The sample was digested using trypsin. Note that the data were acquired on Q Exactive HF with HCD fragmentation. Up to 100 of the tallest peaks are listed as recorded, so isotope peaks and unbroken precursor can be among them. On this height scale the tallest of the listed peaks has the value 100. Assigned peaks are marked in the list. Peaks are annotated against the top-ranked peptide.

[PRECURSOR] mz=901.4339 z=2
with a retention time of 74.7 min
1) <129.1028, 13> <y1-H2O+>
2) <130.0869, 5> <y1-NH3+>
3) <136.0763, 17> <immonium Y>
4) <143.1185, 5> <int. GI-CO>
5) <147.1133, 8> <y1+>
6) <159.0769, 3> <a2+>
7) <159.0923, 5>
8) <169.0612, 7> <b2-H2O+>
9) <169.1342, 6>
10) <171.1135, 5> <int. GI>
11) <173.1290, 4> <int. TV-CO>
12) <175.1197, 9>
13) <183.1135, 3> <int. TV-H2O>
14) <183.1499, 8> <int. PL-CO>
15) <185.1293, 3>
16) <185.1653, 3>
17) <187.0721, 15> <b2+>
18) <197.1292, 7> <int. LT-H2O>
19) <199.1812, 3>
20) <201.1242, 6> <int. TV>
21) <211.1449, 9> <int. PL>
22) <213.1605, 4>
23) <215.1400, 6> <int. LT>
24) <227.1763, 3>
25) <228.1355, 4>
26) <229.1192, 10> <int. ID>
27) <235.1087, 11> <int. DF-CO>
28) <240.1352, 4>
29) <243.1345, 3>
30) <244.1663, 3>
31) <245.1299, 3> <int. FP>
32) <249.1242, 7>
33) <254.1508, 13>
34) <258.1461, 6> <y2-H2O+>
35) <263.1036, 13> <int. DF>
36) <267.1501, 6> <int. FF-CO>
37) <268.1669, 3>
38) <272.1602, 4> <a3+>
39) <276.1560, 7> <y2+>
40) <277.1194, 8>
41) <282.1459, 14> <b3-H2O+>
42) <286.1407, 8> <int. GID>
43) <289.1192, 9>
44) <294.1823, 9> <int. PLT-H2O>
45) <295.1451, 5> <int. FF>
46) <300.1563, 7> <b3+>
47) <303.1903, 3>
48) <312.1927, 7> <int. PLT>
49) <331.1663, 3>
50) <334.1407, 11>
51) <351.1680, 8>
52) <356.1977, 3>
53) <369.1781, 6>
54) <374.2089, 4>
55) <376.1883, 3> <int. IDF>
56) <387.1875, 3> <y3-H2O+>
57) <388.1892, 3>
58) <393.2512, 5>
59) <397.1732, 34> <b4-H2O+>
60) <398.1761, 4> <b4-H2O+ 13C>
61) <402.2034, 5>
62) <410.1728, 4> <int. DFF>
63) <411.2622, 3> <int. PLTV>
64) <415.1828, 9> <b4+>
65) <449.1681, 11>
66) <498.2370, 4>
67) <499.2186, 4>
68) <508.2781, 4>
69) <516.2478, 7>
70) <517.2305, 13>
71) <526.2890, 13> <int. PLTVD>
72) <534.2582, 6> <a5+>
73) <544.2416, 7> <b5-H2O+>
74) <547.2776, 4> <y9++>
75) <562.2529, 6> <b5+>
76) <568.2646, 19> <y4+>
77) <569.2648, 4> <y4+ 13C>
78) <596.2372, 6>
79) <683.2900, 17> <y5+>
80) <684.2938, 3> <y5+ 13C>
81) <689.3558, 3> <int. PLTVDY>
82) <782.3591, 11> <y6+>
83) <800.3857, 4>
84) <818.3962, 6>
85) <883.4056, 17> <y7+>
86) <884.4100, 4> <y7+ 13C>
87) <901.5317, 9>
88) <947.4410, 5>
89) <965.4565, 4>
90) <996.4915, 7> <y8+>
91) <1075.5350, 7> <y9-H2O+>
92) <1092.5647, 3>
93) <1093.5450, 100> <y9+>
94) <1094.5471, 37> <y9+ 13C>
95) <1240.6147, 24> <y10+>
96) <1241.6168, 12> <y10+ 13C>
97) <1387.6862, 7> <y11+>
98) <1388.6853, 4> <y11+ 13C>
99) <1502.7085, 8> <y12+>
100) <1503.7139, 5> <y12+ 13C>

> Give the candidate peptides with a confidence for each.
* EGIDFFPLTVDYQ(deam)EK 98%

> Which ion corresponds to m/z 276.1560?
The peak at m/z 276.1560 is y2+: the last 2 residues (EK), charge 1+.